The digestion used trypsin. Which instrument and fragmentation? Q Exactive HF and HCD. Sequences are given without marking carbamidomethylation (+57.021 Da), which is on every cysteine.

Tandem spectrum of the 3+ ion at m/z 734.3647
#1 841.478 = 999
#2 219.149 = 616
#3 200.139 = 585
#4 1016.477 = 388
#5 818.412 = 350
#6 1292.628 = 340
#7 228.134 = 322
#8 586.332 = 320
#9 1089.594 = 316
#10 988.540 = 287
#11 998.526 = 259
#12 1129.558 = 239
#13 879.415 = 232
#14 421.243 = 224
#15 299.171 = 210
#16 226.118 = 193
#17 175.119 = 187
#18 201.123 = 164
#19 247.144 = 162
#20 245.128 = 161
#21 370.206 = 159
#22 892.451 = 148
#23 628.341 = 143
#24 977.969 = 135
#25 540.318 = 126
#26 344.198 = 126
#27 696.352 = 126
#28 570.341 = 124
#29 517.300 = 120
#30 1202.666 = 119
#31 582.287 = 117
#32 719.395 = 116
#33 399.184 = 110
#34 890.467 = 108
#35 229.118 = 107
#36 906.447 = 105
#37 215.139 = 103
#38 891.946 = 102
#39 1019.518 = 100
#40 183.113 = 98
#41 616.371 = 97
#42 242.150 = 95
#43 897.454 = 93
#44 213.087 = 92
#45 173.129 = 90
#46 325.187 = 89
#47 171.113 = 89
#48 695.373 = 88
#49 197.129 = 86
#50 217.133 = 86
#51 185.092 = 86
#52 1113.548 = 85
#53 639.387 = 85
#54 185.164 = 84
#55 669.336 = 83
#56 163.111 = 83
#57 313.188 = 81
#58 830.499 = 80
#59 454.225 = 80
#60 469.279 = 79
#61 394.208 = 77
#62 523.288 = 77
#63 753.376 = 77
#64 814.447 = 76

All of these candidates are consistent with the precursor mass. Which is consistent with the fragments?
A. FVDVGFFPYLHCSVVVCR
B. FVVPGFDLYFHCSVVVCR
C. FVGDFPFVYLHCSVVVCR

Answer: C
Number of matched b and y ions: 8 for A, 7 for B and 11 for C.

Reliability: 90%
Fragment annotation:
175.119: y1
219.149: a2
247.144: b2
344.198: PFV internal
696.352: y11++
719.395: y6
818.412: y13++
879.415: y7
891.946: y14++
892.451: y14++ isotope
977.969: y16++
1016.477: y8
1129.558: y9
1292.628: y10
Likely also present: NIAAVAVETEITFPQVEQLK, charge 3, m/z 734.07; its peaks: b2 228.134, b3 299.171, b4 370.206, b5 469.279, y4 517.300, b6 540.318, y5 616.371, b7 639.387, y7 841.478, y8 988.540, y9 1089.594